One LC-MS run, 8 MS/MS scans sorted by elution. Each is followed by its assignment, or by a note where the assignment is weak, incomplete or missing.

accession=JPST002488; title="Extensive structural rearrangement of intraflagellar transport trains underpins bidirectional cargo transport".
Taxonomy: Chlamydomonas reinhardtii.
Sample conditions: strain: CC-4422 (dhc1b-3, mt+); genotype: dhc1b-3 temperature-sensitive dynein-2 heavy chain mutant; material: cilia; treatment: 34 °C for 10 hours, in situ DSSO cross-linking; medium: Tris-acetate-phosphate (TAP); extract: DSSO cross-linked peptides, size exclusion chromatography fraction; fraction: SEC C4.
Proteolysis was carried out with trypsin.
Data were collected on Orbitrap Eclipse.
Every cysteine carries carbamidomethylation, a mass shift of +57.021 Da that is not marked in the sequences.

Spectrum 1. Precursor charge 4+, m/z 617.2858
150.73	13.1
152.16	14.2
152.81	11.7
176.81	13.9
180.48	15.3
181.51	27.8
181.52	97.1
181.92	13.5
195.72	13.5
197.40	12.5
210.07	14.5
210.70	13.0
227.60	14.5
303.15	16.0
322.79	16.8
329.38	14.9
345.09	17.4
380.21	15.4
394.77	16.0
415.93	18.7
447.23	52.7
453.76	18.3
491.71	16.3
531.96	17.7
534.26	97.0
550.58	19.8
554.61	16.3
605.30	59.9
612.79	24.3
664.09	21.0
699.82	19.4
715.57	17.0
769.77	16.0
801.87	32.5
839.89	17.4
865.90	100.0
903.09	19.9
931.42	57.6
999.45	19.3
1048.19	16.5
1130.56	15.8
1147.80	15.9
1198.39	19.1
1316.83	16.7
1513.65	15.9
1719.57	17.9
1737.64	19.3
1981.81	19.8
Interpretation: YLEADHGAAAHPPGSAGAGMASGSAGR
ID confidence: uncertain
Observed mass: 2465.114 Da
Peaks accounted for: 447.23 -> y5 | 534.26 -> y6 | 605.30 -> y7 | 303.15 -> y7++ | 999.45 -> b10 | 801.87 -> b17++ | 865.90 -> b19++ | 931.42 -> b20++ | 612.79 -> precursor-H2O++++

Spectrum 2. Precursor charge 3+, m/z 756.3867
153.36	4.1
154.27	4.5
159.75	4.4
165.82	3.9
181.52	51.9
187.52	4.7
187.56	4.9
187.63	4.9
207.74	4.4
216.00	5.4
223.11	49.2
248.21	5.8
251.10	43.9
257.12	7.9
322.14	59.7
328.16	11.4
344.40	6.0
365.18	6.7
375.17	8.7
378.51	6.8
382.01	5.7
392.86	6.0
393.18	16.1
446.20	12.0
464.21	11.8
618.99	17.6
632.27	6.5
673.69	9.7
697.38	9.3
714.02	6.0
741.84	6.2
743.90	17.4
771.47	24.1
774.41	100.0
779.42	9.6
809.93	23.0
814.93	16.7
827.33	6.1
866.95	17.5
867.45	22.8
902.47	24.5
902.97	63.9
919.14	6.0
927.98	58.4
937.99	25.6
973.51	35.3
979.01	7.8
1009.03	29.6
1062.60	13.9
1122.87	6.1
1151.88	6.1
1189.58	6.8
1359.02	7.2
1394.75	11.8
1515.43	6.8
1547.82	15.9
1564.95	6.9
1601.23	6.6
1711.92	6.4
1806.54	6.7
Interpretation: SYAAAANAPGPAYYQPNTALKK
ID confidence: probable
Mass error: +0.0 ppm
Backbone bonds with an ion: 10 of 21
Protein: Uncharacterized protein (CHLRE_12g486700v5, A0A2K3D2E6)
Protein's organism: Chlamydomonas reinhardtii
Observed mass: 2266.138 Da
Peaks accounted for: 771.47 -> y7 | 1062.60 -> y9 | 697.38 -> y12++ | 1547.82 -> y14 | 774.41 -> y14++ | 809.93 -> y15++ | 866.95 -> y16++ | 902.47 -> y17++ | 937.99 -> y18++ | 973.51 -> y19++ | 1009.03 -> y20++ | 251.10 -> b2 | 322.14 -> b3 | 393.18 -> b4 | 464.21 -> b5 | 375.17 -> b4-H2O | 446.20 -> b5-H2O | 632.27 -> b7-NH3 | 223.11 -> a2 | 365.18 -> a4 | 257.12 -> int(AAN) | 328.16 -> int(AAAN) | 867.45 -> y16++ isotope

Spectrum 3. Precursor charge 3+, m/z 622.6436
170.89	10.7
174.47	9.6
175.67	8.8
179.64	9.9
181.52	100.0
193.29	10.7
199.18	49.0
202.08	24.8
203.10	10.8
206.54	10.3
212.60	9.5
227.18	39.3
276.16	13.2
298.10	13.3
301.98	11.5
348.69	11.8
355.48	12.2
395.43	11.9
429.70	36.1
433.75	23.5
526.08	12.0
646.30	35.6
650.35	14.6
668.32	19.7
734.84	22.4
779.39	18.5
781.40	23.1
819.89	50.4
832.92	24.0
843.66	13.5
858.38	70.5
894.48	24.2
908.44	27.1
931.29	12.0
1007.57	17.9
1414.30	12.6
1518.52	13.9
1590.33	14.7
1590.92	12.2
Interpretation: SNEIKVSAEEEFNLEK
ID confidence: probable
Mass error: +1.9 ppm
Backbone bonds with an ion: 5 of 15
Protein: Uncharacterized protein (CHLRE_17g734500v5, A8IW47)
Protein's organism: Chlamydomonas reinhardtii
Observed mass: 1864.909 Da
Peaks accounted for: 276.16 -> y2 | 650.35 -> y5 | 779.39 -> y6 | 908.44 -> y7 | 832.92 -> y14++ | 202.08 -> b2

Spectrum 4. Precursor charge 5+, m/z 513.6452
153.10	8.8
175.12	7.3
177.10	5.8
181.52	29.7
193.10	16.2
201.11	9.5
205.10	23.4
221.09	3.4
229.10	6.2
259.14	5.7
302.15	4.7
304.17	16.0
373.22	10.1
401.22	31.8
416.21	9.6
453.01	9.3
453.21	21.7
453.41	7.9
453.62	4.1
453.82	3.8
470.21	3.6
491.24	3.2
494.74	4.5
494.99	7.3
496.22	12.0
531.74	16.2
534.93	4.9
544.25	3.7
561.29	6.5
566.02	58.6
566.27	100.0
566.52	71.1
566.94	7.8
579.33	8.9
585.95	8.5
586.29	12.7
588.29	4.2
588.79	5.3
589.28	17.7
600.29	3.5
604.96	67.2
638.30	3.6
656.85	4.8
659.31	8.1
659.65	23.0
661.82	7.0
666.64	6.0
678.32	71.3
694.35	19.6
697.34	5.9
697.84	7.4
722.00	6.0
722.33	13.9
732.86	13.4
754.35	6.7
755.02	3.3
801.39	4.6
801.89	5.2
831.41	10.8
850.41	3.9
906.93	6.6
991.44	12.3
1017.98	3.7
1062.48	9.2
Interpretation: FGVPMGYGGPHAAFLACHDEFKR
ID confidence: secure
Mass error: +0.3 ppm
Backbone bonds with an ion: 19 of 22
Protein: Glycine cleavage system P protein (CHLRE_12g534800v5, A8IVM9)
Protein's organism: Chlamydomonas reinhardtii
Observed mass: 2563.190 Da
Peaks accounted for: 175.12 -> y1 | 579.33 -> y4 | 694.35 -> y5 | 831.41 -> y6 | 416.21 -> y6++ | 991.44 -> y7 | 496.22 -> y7++ | 1062.48 -> y8 | 531.74 -> y8++ | 588.29 -> y9++ | 661.82 -> y10++ | 697.34 -> y11++ | 732.86 -> y12++ | 801.39 -> y13++ | 566.94 -> y14+++ | 585.95 -> y15+++ | 906.93 -> y16++ | 604.96 -> y16+++ | 659.31 -> y17+++ | 678.32 -> y18+++ | 722.00 -> y19+++ | 754.35 -> y20+++ | 453.01 -> y20^5 | 205.10 -> b2 | 304.17 -> b3 | 401.22 -> b4 | 589.28 -> b6 | 177.10 -> a2 | 373.22 -> a4 | 561.29 -> a6 | 193.10 -> int(GY-CO) | 201.11 -> int(PM-CO) | 221.09 -> int(GY) | 229.10 -> int(PM) | 453.21 -> y20^5 isotope | 453.41 -> y20^5 2nd isotope | 453.62 -> y20^5 3rd isotope | 586.29 -> y15+++ isotope | 588.79 -> y9++ isotope | 697.84 -> y11++ isotope | 722.33 -> y19+++ isotope | 801.89 -> y13++ isotope

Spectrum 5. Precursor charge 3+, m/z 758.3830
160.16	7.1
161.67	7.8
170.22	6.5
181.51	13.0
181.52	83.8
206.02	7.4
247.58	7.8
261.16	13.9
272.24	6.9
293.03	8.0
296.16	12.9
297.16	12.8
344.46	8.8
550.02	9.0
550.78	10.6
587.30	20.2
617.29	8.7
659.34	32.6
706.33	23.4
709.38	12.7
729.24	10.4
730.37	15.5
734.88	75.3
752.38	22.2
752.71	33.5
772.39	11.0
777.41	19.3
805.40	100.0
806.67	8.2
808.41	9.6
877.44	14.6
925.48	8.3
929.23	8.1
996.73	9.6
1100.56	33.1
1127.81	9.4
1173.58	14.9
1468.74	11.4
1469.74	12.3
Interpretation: GRMPTYVPPTPAQFAPSVDNK
ID confidence: probable
Mass error: -1.7 ppm
Backbone bonds with an ion: 7 of 20
Protein: Calponin-homology (CH) domain-containing protein (CHLRE_17g704300v5, A0A2K3CP55)
Protein's organism: Chlamydomonas reinhardtii
Observed mass: 2272.127 Da
Peaks accounted for: 261.16 -> y2 | 659.34 -> y6 | 730.37 -> y7 | 877.44 -> y8 | 1173.58 -> y11 | 587.30 -> y11++ | 1468.74 -> y14 | 734.88 -> y14++ | 706.33 -> b6 | 805.40 -> b7 | 1100.56 -> b10 | 550.78 -> b10++ | 772.39 -> b14++ | 777.41 -> a7 | 752.38 -> precursor-H2O+++ | 752.71 -> precursor-NH3+++ | 296.16 -> int(PPT) | 297.16 -> int(PAQ) | 1469.74 -> y14 isotope

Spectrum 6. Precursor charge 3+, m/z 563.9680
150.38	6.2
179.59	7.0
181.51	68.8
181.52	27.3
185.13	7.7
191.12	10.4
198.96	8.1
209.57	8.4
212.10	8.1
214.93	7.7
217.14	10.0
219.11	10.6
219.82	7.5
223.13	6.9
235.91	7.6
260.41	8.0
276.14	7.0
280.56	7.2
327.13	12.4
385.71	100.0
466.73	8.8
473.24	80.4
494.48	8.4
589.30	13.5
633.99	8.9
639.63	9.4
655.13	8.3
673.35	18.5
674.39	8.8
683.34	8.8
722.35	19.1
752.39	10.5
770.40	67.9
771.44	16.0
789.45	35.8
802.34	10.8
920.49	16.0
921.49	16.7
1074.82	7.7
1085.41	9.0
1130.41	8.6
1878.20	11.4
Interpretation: AFIKLESMPSIPNDK
ID confidence: probable
Mass error: +0.8 ppm
Backbone bonds with an ion: 5 of 14
Protein: Intraflagellar transport protein 121 (CHLRE_11g475000v5, A8JFR3)
Protein's organism: Chlamydomonas reinhardtii
Observed mass: 1688.882 Da
Peaks accounted for: 473.24 -> y4 | 673.35 -> y6 | 770.40 -> y7 | 385.71 -> y7++ | 219.11 -> b2 | 789.45 -> b7 | 920.49 -> b8 | 752.39 -> y7-H2O | 771.44 -> b7-H2O | 191.12 -> a2 | 212.10 -> int(PN) | 327.13 -> int(PND) | 921.49 -> b8 isotope

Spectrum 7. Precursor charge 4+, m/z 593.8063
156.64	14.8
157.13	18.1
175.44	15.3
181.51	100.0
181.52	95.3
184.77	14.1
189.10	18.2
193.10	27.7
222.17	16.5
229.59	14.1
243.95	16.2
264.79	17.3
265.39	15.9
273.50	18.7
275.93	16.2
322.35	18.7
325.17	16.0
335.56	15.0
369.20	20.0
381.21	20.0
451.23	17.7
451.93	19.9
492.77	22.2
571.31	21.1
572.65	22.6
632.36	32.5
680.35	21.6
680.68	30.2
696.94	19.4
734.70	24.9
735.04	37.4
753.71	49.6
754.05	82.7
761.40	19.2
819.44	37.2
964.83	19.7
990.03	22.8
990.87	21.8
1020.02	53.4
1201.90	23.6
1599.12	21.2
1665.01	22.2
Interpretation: LGYGESQMLDKLLYEEEVKK
ID confidence: probable
Mass error: -0.9 ppm
Backbone bonds with an ion: 6 of 19
Protein: V-type proton ATPase subunit (CHLRE_03g176250v5, A8IDY0)
Protein's organism: Chlamydomonas reinhardtii
Observed mass: 2371.196 Da
Peaks accounted for: 632.36 -> y5 | 761.40 -> y6 | 381.21 -> y6++ | 819.44 -> y13++ | 1020.02 -> y17++ | 680.35 -> y17+++ | 734.70 -> y18+++ | 753.71 -> y19+++ | 680.68 -> y17+++ isotope | 735.04 -> y18+++ isotope | 754.05 -> y19+++ isotope

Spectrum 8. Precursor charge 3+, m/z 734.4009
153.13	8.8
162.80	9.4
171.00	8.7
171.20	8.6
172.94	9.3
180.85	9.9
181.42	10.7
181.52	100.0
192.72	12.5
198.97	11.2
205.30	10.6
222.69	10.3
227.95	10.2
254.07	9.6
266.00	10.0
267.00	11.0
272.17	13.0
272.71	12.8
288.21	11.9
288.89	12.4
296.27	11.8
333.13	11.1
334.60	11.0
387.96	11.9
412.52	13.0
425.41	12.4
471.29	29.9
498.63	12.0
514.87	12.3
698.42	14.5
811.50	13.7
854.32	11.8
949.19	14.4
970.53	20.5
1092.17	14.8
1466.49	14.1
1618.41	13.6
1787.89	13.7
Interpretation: ERNAVLSSLYEQLNLPQVK
ID confidence: uncertain
Observed mass: 2200.181 Da
Peaks accounted for: 471.29 -> y4 | 698.42 -> y6 | 811.50 -> y7 | 970.53 -> b9